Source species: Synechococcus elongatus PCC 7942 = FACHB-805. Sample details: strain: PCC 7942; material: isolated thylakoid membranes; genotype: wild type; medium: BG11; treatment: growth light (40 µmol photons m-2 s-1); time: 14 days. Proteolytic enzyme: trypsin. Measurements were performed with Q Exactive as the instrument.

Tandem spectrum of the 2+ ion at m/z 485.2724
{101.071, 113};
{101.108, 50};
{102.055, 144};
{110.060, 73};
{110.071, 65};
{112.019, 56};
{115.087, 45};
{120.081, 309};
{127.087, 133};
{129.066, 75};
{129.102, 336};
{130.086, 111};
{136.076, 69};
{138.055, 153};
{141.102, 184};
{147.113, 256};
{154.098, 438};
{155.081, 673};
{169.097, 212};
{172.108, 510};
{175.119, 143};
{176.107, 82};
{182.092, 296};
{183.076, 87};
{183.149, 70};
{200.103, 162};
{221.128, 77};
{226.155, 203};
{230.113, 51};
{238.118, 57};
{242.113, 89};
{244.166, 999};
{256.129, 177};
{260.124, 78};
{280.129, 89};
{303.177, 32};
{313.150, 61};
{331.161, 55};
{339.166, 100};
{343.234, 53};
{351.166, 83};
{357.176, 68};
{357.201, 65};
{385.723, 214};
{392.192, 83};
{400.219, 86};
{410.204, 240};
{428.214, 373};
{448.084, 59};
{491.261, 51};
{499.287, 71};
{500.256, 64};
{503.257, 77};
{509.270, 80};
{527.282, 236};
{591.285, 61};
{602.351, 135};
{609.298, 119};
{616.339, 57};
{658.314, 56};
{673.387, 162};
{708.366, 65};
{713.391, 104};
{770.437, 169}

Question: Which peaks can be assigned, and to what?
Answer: y1 (147.11); y2 (244.17); y3 (343.23); y6 (602.35); y7 (673.39); y8 (770.44); y8^2 (385.72); b2 (200.10); y1-H2O (129.10); y1-NH3 (130.09); y2-H2O (226.16); b2-H2O (182.09); b2-NH3 (183.08); b3-NH3 (280.13); b4-NH3 (351.17); b7-H2O (609.30); b8-H2O (708.37); a1 (101.07); a2 (172.11); internal PAS-H2O (238.12); internal AST-H2O (242.11); internal PAS (256.13); internal AST (260.12); internal ASTA (331.16); internal PAST (357.18); internal PASTA (428.21); internal PASTAV (527.28); immonium K (101.11)

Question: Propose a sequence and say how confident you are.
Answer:
  QAPASTAVPK (99%)

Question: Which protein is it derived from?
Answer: Ycf49-like protein (Synpcc7942_1528, Q31N11), residues 98 to 107.

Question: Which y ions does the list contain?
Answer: y1, y2, y3, y6, y7 and y8.

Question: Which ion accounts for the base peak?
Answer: m/z 244.166 corresponds to y2, i.e. the last 2 residues (PK), charge 1+.

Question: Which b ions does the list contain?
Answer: b2.